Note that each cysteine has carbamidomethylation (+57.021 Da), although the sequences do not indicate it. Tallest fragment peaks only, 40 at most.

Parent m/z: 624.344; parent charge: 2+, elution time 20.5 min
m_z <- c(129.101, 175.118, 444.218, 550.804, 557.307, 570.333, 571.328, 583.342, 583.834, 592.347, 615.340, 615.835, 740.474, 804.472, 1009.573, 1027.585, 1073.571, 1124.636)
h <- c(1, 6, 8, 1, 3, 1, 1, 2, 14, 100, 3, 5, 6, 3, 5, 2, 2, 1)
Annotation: 175.12 [y1+]; 444.22 [b4+]; 557.31 [b5+]; 592.35 [p-CH4SO++]; 615.34 [p-H2O++]; 615.84 [p-NH3++]; 740.47 [y7-CH4SO+]; 804.47 [y7+]; 1009.57 [b10-CH4SO+]; 1027.59 [y10-CH4SO+]; 1073.57 [b10+]
First choice: RATDLM(ox)LAGKR
How sure: probable, 90%
Mods: oxidation on M6
Formula: C51H94N18O16S
Theoretical neutral mass: 1246.6816 Da
Intensity explained: 87%
Backbone bonds with an ion: 3 of 10
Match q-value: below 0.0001
Protein match: Adenosylhomocysteinase (ahcY, A5FJK3)
Position in protein: 211-221
Order not fixed by the main ion series: R1-D4, M6-K10

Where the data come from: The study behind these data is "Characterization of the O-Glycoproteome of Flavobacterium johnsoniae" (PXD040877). The sample is from Flavobacterium johnsoniae UW101. Conditions of this sample: strain: UW101; material: soluble fraction; extract: SDS-PAGE gel bands, trypsin digest. The protease here was trypsin. The data come from Orbitrap Fusion Lumos.